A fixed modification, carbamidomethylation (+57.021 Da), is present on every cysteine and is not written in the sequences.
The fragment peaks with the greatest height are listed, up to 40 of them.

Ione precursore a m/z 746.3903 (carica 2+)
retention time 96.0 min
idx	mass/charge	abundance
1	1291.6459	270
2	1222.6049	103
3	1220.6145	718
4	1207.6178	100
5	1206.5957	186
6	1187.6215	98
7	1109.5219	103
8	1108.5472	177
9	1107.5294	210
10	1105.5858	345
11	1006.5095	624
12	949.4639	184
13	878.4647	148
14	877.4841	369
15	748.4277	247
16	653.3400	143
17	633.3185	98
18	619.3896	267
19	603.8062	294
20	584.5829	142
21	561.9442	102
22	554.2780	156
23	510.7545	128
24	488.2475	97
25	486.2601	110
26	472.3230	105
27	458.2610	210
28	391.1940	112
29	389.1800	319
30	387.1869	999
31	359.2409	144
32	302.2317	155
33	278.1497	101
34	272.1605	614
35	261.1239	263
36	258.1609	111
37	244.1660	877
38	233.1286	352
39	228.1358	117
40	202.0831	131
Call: K[Lactyl]ADVEEEFLALR (favoured, 75%)
Neutral mass: 1490.766 Da
Annotation:
244.1660 → a2
272.1605 → b2
359.2409 → y3
387.1869 → b3
458.2610 → a4
472.3230 → y4
486.2601 → b4
619.3896 → y5
748.4277 → y6
877.4841 → y7
1006.5095 → y8
1105.5858 → y9
1220.6145 → y10
1291.6459 → y11

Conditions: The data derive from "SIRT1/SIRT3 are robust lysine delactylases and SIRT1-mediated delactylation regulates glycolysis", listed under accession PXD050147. The sample comes from Homo sapiens. Recorded for this sample: strain: HepG2; material: cells; health: hepatoblastoma; genotype: SIRT1 knockout; extract: lysine lactylation peptide enrichment (pan anti-Kla). Digestion: trypsin. Spectra were acquired by HCD fragmentation; the instrument was Q Exactive HF.